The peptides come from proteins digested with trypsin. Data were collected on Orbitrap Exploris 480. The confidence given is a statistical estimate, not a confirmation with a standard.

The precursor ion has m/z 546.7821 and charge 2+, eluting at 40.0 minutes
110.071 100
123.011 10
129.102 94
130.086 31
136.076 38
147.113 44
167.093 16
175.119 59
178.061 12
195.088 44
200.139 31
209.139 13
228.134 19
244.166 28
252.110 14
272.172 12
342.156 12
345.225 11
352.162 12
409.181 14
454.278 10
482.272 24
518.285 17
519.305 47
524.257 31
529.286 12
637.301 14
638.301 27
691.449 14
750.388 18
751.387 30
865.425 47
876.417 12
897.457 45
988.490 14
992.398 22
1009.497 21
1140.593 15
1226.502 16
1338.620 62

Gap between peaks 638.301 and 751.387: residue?
Between the peaks lies a gap of 113.086, matching leucine or isoleucine (L/I), for which the residue mass is 113.084.

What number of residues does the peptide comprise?
Peptide length = 9 residues.

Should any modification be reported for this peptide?
No modifications to list.

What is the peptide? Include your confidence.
{"NLNINPHDR": "almost certain"}

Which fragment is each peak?
ion	m/z
imm(H)	110.071
y(1)	175.119
a(2)	200.139
b(2)	228.134
y(4)	524.257
y(5)	638.301
y(6)	751.387
y(7)	865.425
Likely also present: GHFIYGNQR [z=2] - b(2) 195.088, b(3) 342.156, y(5) 637.301, y(6) 750.388, y(7) 897.457